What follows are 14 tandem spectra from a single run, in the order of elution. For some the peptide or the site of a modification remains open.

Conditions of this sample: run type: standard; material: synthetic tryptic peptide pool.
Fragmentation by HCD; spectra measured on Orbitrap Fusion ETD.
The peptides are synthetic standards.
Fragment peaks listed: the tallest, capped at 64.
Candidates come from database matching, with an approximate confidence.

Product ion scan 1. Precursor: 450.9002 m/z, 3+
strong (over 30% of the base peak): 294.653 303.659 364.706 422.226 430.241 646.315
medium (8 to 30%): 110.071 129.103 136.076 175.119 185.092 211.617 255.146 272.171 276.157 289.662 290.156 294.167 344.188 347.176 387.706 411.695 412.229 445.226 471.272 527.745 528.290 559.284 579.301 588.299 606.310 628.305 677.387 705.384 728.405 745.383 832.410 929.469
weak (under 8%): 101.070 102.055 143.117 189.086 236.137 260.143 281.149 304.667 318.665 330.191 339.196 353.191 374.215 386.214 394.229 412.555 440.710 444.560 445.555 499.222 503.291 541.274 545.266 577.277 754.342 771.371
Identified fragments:
m/z 101.07: Q immonium
m/z 102.06: E immonium
m/z 110.07: H immonium
m/z 175.12: y1+
m/z 185.09: int(PS)
m/z 211.62: b3++
m/z 255.15: y2-NH3+
m/z 260.14: b4++
m/z 272.17: y2+
m/z 276.16: b2-H2O+
m/z 294.17: b2+
m/z 294.65: b5-H2O++
m/z 303.66: b5++
m/z 344.19: b6-H2O++
m/z 353.19: b6++
m/z 387.71: b7-H2O++
m/z 394.23: a3+
m/z 412.23: y4-H2O+
m/z 422.23: b3+
m/z 430.24: y4+
m/z 445.23: parent-NH3+++
m/z 445.56: parent-NH3+++ M+1
m/z 541.27: y5-H2O+
m/z 559.28: y5+
m/z 588.30: b5-H2O+
m/z 606.31: b5+
m/z 628.31: y6-H2O+
m/z 646.32: y6+
m/z 677.39: a6+
m/z 705.38: b6+
m/z 745.38: y7+
m/z 832.41: y8+
m/z 929.47: y9+
Candidates, best first:
* RHQPSVSEGTPR - 99%
Monoisotopic mass: 1349.6800 Da
Matched intensity: 69%
Residues the ladder does not order: R1-H2, G9-T10

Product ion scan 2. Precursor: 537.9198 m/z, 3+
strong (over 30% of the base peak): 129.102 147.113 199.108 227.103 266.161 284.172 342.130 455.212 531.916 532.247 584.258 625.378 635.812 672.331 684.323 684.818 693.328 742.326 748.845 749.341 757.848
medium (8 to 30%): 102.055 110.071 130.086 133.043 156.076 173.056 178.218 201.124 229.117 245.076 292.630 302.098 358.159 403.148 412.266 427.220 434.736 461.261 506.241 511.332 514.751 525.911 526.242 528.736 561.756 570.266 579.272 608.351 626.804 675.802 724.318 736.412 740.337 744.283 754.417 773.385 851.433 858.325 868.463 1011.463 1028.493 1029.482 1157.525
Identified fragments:
m/z 102.06: E immonium
m/z 110.07: H immonium
m/z 129.10: y1-H2O+
m/z 130.09: y1-NH3+
m/z 133.04: C(cam) immonium
m/z 147.11: y1+
m/z 199.11: a2+
m/z 201.12: int(DL-CO)
m/z 227.10: b2+
m/z 229.12: int(DL)
m/z 245.08: int(ED)
m/z 266.16: y2-H2O+
m/z 284.17: y2+
m/z 342.13: b3+
m/z 358.16: int(EDL)
m/z 412.27: y3+
m/z 427.22: a4+
m/z 434.74: y7++
m/z 455.21: b4+
m/z 506.24: y8-NH3++
m/z 511.33: y4+
m/z 514.75: y8++
m/z 531.92: parent-H2O+++
m/z 532.25: parent-NH3+++
m/z 570.27: y9-H2O++
m/z 579.27: y9++
m/z 584.26: b5+
m/z 608.35: y5-NH3+
m/z 625.38: y5+
m/z 626.80: y10-H2O++
m/z 635.81: y10++
m/z 684.32: y11-H2O++
m/z 684.82: y11-NH3++
m/z 693.33: y11++
m/z 724.32: b12-H2O++
m/z 736.41: y6-H2O+
m/z 744.28: b6+
m/z 748.85: y12-H2O++
m/z 749.34: y12-NH3++
m/z 754.42: y6+
m/z 757.85: y12++
m/z 851.43: y7-NH3+
m/z 858.33: b7+
m/z 868.46: y7+
m/z 1011.46: y8-NH3+
m/z 1028.49: y8+
m/z 1029.48: y8+ M+1
Candidates, best first:
* PEDLEC(cam)NENVKHK - 99%
Monoisotopic mass: 1610.7359 Da
Matched intensity: 84%
Residues the ladder does not order: none

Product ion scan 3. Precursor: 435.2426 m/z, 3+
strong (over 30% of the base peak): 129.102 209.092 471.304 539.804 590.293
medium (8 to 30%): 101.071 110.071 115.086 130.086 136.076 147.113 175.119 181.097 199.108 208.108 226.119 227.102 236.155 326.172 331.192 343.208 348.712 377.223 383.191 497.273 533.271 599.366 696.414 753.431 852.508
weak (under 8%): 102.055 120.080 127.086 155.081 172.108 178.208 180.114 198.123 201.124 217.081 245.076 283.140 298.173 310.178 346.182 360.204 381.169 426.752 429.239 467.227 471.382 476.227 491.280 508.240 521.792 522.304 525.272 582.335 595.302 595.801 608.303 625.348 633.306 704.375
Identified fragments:
m/z 101.07: a1+
m/z 102.06: E immonium
m/z 127.09: int(GP-CO)
m/z 129.10: y1-H2O+
m/z 130.09: y1-NH3+
m/z 147.11: y1+
m/z 155.08: int(GP)
m/z 198.12: a2+
m/z 199.11: int(PE-CO)
m/z 208.11: b2-H2O+
m/z 209.09: b2-NH3+
m/z 226.12: b2+
m/z 227.10: int(PE)
m/z 236.16: y4++
m/z 283.14: int(GPQ)
m/z 326.17: int(PEV)
m/z 348.71: y6++
m/z 360.20: y10+++
m/z 377.22: y7++
m/z 383.19: int(PEVG)
m/z 426.75: y8++
m/z 429.24: parent-H2O+++
m/z 471.30: y4+
m/z 491.28: y9++
m/z 533.27: b5-H2O+
m/z 539.80: y10++
m/z 582.34: y5-NH3+
m/z 590.29: b6-H2O+
m/z 599.37: y5+
m/z 608.30: b6+
m/z 696.41: y6+
m/z 753.43: y7+
m/z 852.51: y8+
Candidates, best first:
* QPPEVGPQPARK - 99%
Monoisotopic mass: 1302.7044 Da
Matched intensity: 74%
Residues the ladder does not order: Q1-P2, P9-R11

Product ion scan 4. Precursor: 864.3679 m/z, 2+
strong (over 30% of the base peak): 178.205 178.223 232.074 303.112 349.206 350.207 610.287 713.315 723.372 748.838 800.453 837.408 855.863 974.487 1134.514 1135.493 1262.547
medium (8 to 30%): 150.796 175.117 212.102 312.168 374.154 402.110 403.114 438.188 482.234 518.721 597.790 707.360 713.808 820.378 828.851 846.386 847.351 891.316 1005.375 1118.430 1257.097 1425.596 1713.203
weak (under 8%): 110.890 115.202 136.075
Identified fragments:
m/z 136.08: Y immonium
m/z 175.12: y1+
m/z 232.07: b2+
m/z 303.11: b3+
m/z 482.23: y4+
m/z 610.29: y5+
m/z 713.32: y11++
m/z 713.81: y11++ M+1
m/z 723.37: y6+
m/z 748.84: y12++
m/z 820.38: y7-NH3+
m/z 828.85: y13++
m/z 837.41: y7+
m/z 855.86: parent-NH3++
m/z 891.32: b7+
m/z 974.49: y8+
m/z 1005.38: b8+
m/z 1118.43: b9+
m/z 1134.51: y9+
m/z 1262.55: y10+
m/z 1425.60: y11+
Candidates, best first:
* AC(cam)AYQC(cam)HNLQGSYR - 90%
Monoisotopic mass: 1726.7304 Da
Matched intensity: 64%
Residues the ladder does not order: G11-Y13

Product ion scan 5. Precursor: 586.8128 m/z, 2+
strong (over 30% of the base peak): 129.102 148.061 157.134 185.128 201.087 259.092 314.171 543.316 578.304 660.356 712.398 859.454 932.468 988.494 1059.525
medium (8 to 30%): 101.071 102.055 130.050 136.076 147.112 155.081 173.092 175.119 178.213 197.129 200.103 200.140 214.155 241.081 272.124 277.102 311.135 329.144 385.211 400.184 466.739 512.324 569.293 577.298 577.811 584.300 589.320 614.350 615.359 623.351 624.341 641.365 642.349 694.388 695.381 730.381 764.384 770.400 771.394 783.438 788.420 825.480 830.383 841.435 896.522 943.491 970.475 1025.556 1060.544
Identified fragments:
m/z 101.07: Q immonium
m/z 102.06: E immonium
m/z 130.05: y1-H2O+
m/z 148.06: y1+
m/z 157.13: a2+
m/z 173.09: int(AE-CO)
m/z 185.13: b2+
m/z 200.10: int(AQ)
m/z 200.14: int(AK)
m/z 201.09: int(AE)
m/z 259.09: y2-H2O+
m/z 272.12: int(AEA)
m/z 277.10: y2+
m/z 311.14: int(EAQ-H2O)
m/z 314.17: b3+
m/z 329.14: int(EAQ)
m/z 385.21: b4+
m/z 400.18: int(AEAQ)
m/z 577.81: parent-H2O++
m/z 578.30: parent-NH3++
m/z 584.30: b6+
m/z 589.32: y5+
m/z 642.35: y6-H2O+
m/z 660.36: y6+
m/z 694.39: b7-H2O+
m/z 695.38: b7-NH3+
m/z 712.40: b7+
m/z 770.40: y7-H2O+
m/z 771.39: y7-NH3+
m/z 788.42: y7+
m/z 825.48: b8+
m/z 841.44: y8-H2O+
m/z 859.45: y8+
m/z 896.52: b9+
m/z 970.48: y9-H2O+
m/z 988.49: y9+
m/z 1025.56: b10+
m/z 1059.53: y10+
m/z 1060.54: y10+ M+1
Candidates, best first:
* IAEAQAKLAEE - 99%
Monoisotopic mass: 1171.6085 Da
Matched intensity: 71%
Residues the ladder does not order: none

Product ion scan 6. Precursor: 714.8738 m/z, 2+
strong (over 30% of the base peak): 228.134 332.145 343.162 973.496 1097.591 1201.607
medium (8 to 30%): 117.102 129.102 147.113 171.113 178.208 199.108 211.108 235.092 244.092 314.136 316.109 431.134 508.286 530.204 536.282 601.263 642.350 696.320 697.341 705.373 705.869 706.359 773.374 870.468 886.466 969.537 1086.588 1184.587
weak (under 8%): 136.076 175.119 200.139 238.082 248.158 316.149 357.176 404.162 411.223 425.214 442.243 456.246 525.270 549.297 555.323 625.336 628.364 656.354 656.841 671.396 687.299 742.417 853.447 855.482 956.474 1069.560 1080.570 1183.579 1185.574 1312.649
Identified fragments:
m/z 171.11: int(PT-CO)
m/z 199.11: int(PT)
m/z 200.14: a2+
m/z 211.11: b2-NH3+
m/z 228.13: b2+
m/z 235.09: y2+
m/z 244.09: int(QD)
m/z 314.14: y3-H2O+
m/z 316.15: int(DLS)
m/z 332.15: y3+
m/z 343.16: b3+
m/z 357.18: int(QDL)
m/z 442.24: int(KANQ)
m/z 456.25: b4+
m/z 525.27: b5-H2O+
m/z 549.30: b10++
m/z 628.36: a6+
m/z 656.35: b6+
m/z 705.87: parent-H2O++
m/z 706.36: parent-NH3++
m/z 773.37: y7+
m/z 886.47: y8+
m/z 956.47: y9-NH3+
m/z 969.54: b9+
m/z 973.50: y9+
m/z 1069.56: y10-NH3+
m/z 1080.57: b10-NH3+
m/z 1086.59: y10+
m/z 1097.59: b10+
m/z 1184.59: y11-NH3+
m/z 1185.57: y11-NH3+ M+1
m/z 1201.61: y11+
m/z 1312.65: y12-NH3+
Candidates, best first:
* VQDLSLKANQPTD - 99%
Monoisotopic mass: 1427.7256 Da
Matched intensity: 67%
Residues the ladder does not order: V1-Q2, K7-N9, T12-D13

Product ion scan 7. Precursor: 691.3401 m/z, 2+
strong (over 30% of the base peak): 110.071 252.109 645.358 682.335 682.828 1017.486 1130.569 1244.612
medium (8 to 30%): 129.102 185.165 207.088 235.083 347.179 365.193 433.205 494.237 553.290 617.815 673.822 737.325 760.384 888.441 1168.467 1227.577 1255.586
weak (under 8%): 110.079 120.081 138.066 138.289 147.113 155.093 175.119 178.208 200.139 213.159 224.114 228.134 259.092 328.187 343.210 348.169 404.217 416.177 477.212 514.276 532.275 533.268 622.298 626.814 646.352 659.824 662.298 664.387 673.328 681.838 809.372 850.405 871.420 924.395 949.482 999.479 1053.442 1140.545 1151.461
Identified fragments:
m/z 110.07: H immonium
m/z 185.17: int(LV-CO)
m/z 200.14: int(NL-CO)
m/z 213.16: int(LV)
m/z 224.11: a2+
m/z 228.13: int(NL)
m/z 235.08: b2-NH3+
m/z 252.11: b2+
m/z 259.09: y2-H2O+
m/z 328.19: int(DLV)
m/z 347.18: b3-H2O+
m/z 348.17: b3-NH3+
m/z 365.19: b3+
m/z 416.18: y3-NH3+
m/z 433.21: y3+
m/z 477.21: b4-NH3+
m/z 494.24: b4+
m/z 532.28: y4+
m/z 553.29: b9++
m/z 617.82: b10++
m/z 622.30: b5+
m/z 645.36: y5+
m/z 646.35: y5+ M+1
m/z 682.34: parent-H2O++
m/z 682.83: parent-NH3++
m/z 737.33: b6+
m/z 760.38: y6+
m/z 850.41: b7+
m/z 871.42: y7-NH3+
m/z 888.44: y7+
m/z 949.48: b8+
m/z 999.48: y8-H2O+
m/z 1017.49: y8+
m/z 1130.57: y9+
m/z 1227.58: y10-NH3+
m/z 1244.61: y10+
Candidates, best first:
* HNLEQDLVREE - 99%
Monoisotopic mass: 1380.6634 Da
Matched intensity: 83%
Residues the ladder does not order: none

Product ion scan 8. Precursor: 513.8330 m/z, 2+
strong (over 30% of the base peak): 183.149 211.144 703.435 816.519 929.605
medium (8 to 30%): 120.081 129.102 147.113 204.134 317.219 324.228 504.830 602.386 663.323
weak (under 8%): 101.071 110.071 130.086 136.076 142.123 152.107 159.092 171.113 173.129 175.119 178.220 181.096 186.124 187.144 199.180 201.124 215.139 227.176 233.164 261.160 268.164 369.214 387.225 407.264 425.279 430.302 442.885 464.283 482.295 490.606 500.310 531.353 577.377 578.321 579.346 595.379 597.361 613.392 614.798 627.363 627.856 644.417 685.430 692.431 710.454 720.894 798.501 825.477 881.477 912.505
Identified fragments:
m/z 129.10: y1-H2O+
m/z 130.09: y1-NH3+
m/z 147.11: y1+
m/z 171.11: int(LG)
m/z 183.15: a2+
m/z 186.12: y2-H2O+
m/z 187.14: int(LT-CO)
m/z 199.18: int(LL-CO)
m/z 204.13: y2+
m/z 211.14: b2+
m/z 215.14: int(LT)
m/z 227.18: int(LL)
m/z 317.22: y3+
m/z 324.23: b3+
m/z 387.23: int(LTAT)
m/z 407.26: b4-H2O+
m/z 425.28: b4+
m/z 430.30: y4+
m/z 504.83: parent-H2O++
m/z 531.35: y5+
m/z 579.35: b6-H2O+
m/z 597.36: b6+
m/z 602.39: y6+
m/z 685.43: y7-H2O+
m/z 692.43: b7-H2O+
m/z 703.44: y7+
m/z 798.50: y8-H2O+
m/z 816.52: y8+
m/z 929.61: y9+
Candidates, best first:
* PLLTATLLGK - 99%
Monoisotopic mass: 1025.6485 Da
Matched intensity: 78%
Residues the ladder does not order: none

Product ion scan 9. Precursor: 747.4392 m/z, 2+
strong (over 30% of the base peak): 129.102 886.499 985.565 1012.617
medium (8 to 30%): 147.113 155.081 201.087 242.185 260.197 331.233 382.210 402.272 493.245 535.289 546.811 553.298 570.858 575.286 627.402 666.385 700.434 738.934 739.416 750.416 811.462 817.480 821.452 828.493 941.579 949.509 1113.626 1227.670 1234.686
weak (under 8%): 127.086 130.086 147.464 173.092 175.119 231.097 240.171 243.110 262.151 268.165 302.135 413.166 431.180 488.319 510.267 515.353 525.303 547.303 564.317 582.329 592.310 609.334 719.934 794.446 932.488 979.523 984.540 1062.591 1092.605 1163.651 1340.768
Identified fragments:
m/z 129.10: y1-H2O+
m/z 130.09: y1-NH3+
m/z 147.11: y1+
m/z 242.19: y2-H2O+
m/z 260.20: y2+
m/z 331.23: y3+
m/z 402.27: y4+
m/z 515.35: y5+
m/z 525.30: a5+
m/z 535.29: b5-H2O+
m/z 546.81: b10++
m/z 553.30: b5+
m/z 570.86: y11++
m/z 582.33: b11++
m/z 609.33: b12-NH3++
m/z 627.40: y12++
m/z 666.39: b6+
m/z 700.43: y7+
m/z 738.93: parent-NH3++
m/z 794.45: b7+
m/z 811.46: y8-NH3+
m/z 828.49: y8+
m/z 941.58: y9+
m/z 979.52: b9+
m/z 1012.62: y10+
m/z 1092.61: b10+
m/z 1163.65: b11+
m/z 1234.69: b12+
Candidates, best first:
* E(-h2o)EIKALQGQLAALK - 45%
* EE(-h2o)IKALQGQLAALK - 45%
The fragments leave the site open.

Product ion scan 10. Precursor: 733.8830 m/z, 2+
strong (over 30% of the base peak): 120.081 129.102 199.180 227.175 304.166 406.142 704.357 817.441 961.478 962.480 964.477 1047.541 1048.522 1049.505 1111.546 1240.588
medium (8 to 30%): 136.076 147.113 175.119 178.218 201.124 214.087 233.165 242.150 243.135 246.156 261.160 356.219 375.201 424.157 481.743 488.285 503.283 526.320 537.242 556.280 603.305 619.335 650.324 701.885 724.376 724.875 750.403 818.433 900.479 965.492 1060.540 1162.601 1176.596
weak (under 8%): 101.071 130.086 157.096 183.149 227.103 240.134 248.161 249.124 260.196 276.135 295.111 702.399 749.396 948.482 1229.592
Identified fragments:
m/z 120.08: F immonium
m/z 175.12: y1+
m/z 199.18: a2+
m/z 227.18: b2+
m/z 243.14: int(LE)
m/z 246.16: y2+
m/z 295.11: int(FM(ox))
m/z 356.22: b3+
m/z 375.20: y3+
m/z 406.14: int(EFM(ox)-H2O)
m/z 424.16: int(EFM(ox))
m/z 488.29: y4+
m/z 503.28: b4+
m/z 537.24: int(LEFM(ox))
m/z 556.28: y9++
m/z 603.31: y5+
m/z 650.32: b5+
m/z 701.89: parent-CH4SO++
m/z 704.36: y6+
m/z 724.88: parent-H2O++
m/z 817.44: y7+
m/z 818.43: y7+ M+1
m/z 900.48: y8-CH4SO+
m/z 961.48: b8-H2O+
m/z 964.48: y8+
m/z 965.49: y8+ M+1
m/z 1047.54: y9-CH4SO+
m/z 1111.55: y9+
m/z 1176.60: y10-CH4SO+
m/z 1240.59: y10+
Candidates, best first:
* LLEFM(ox)ITDLEAR - 99%
Monoisotopic mass: 1465.7487 Da
Matched intensity: 65%
Residues the ladder does not order: none

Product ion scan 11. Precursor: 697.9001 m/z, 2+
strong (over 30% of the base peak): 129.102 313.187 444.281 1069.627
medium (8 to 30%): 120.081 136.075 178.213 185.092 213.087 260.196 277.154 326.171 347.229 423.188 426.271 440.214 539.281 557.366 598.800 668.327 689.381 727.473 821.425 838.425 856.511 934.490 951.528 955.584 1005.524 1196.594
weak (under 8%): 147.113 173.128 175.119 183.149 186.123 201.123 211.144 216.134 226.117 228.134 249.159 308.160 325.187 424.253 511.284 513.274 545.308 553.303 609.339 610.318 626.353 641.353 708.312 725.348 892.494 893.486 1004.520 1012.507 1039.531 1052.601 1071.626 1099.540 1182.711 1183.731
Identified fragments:
m/z 183.15: int(PI-CO)
m/z 185.09: a2+
m/z 211.14: int(PI)
m/z 213.09: b2+
m/z 216.13: int(SK)
m/z 228.13: int(IN)
m/z 260.20: y2+
m/z 308.16: b3-H2O+
m/z 313.19: int(PSK)
m/z 325.19: int(PIN)
m/z 326.17: b3+
m/z 347.23: y3+
m/z 423.19: b4-NH3+
m/z 424.25: int(PINV)
m/z 426.27: y4-H2O+
m/z 440.21: b4+
m/z 444.28: y4+
m/z 511.28: a5+
m/z 539.28: b5+
m/z 553.30: int(PINVE)
m/z 557.37: y5+
m/z 610.32: int(PINVEG)
m/z 668.33: b6+
m/z 689.38: parent-NH3++
m/z 725.35: b7+
m/z 727.47: y7+
m/z 838.43: b8+
m/z 856.51: y8+
m/z 934.49: b9-NH3+
m/z 955.58: y9+
m/z 1052.60: y10-NH3+
m/z 1069.63: y10+
m/z 1182.71: y11+
m/z 1183.73: y11+ M+1
Candidates, best first:
* DPINVEGLLPSKI - 99%
Monoisotopic mass: 1393.7817 Da
Matched intensity: 71%
Residues the ladder does not order: D1-P2, K12-I13

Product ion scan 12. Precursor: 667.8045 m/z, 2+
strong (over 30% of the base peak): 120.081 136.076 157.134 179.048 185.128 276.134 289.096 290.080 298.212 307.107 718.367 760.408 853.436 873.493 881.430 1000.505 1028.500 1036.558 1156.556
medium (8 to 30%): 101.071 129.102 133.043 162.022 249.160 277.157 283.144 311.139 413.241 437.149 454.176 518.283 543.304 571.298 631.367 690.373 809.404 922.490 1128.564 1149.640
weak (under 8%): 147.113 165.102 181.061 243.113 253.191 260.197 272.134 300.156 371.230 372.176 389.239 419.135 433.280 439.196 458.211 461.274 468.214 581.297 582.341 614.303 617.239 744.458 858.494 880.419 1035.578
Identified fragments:
m/z 101.07: Q immonium
m/z 120.08: F immonium
m/z 133.04: C(cam) immonium
m/z 136.08: Y immonium
m/z 179.05: y1+
m/z 272.13: b2+
m/z 276.13: int(FQ)
m/z 283.14: int(FY-CO)
m/z 289.10: y2-H2O+
m/z 290.08: y2-NH3+
m/z 307.11: y2+
m/z 311.14: int(FY)
m/z 437.15: y3-NH3+
m/z 439.20: int(YFQ)
m/z 454.18: y3+
m/z 458.21: b3+
m/z 543.30: a4+
m/z 571.30: b4+
m/z 617.24: y4+
m/z 690.37: a5+
m/z 718.37: b5+
m/z 853.44: a6+
m/z 881.43: b6+
m/z 1000.51: a7+
m/z 1028.50: b7+
m/z 1128.56: a8+
m/z 1156.56: b8+
Candidates, best first:
* RDWLFYFQC(cam) - 99%
Monoisotopic mass: 1333.5914 Da
Matched intensity: 60%
Residues the ladder does not order: R1-D2

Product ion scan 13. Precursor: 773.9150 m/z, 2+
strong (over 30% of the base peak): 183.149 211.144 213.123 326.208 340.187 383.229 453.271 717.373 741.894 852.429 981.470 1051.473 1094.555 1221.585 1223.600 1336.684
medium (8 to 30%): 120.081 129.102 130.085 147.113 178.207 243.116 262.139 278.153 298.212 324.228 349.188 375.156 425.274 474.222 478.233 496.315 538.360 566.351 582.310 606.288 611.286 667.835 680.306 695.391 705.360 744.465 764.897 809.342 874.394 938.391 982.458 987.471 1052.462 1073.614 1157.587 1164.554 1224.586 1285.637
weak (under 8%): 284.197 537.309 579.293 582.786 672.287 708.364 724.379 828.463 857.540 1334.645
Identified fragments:
m/z 120.08: F immonium
m/z 129.10: y1-H2O+
m/z 130.09: y1-NH3+
m/z 147.11: y1+
m/z 183.15: a2+
m/z 211.14: b2+
m/z 278.15: y2+
m/z 340.19: b3+
m/z 349.19: y3+
m/z 425.27: a4+
m/z 453.27: b4+
m/z 478.23: y4+
m/z 538.36: a5+
m/z 566.35: b5+
m/z 606.29: y5+
m/z 695.39: b6+
m/z 705.36: y6+
m/z 852.43: y7+
m/z 981.47: y8+
m/z 982.46: y8+ M+1
m/z 1094.56: y9+
m/z 1336.68: y11+
Candidates, best first:
* PLEILEFVQEAMK - 99%
Monoisotopic mass: 1545.8113 Da
Matched intensity: 39%
Residues the ladder does not order: P1-L2

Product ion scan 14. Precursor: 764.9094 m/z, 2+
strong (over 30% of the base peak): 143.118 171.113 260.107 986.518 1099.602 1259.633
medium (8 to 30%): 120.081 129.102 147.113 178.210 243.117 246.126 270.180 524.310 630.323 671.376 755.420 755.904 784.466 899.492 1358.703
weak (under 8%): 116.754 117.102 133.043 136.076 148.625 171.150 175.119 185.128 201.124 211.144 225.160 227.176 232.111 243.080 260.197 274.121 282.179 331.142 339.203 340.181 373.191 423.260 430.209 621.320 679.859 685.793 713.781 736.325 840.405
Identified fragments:
m/z 120.08: F immonium
m/z 129.10: y1-H2O+
m/z 133.04: C(cam) immonium
m/z 136.08: Y immonium
m/z 143.12: a2+
m/z 147.11: y1+
m/z 171.11: b2+
m/z 201.12: int(LS)
m/z 232.11: int(VC(cam)-CO)
m/z 246.13: int(C(cam)L-CO)
m/z 260.11: int(VC(cam))
m/z 260.20: y2+
m/z 270.18: b3+
m/z 274.12: int(C(cam)L)
m/z 373.19: int(VC(cam)L)
m/z 423.26: y3+
m/z 430.21: b4+
m/z 524.31: y4+
m/z 621.32: y10-H2O++
m/z 630.32: b6+
m/z 671.38: y5+
m/z 679.86: y11++
m/z 755.90: parent-H2O++
m/z 784.47: y6+
m/z 899.49: y7+
m/z 986.52: y8+
m/z 1099.60: y9+
m/z 1259.63: y10+
m/z 1358.70: y11+
Candidates, best first:
* AVVC(cam)LSDLFTYLK - 99%
Monoisotopic mass: 1527.8007 Da
Matched intensity: 82%
Residues the ladder does not order: A1-V2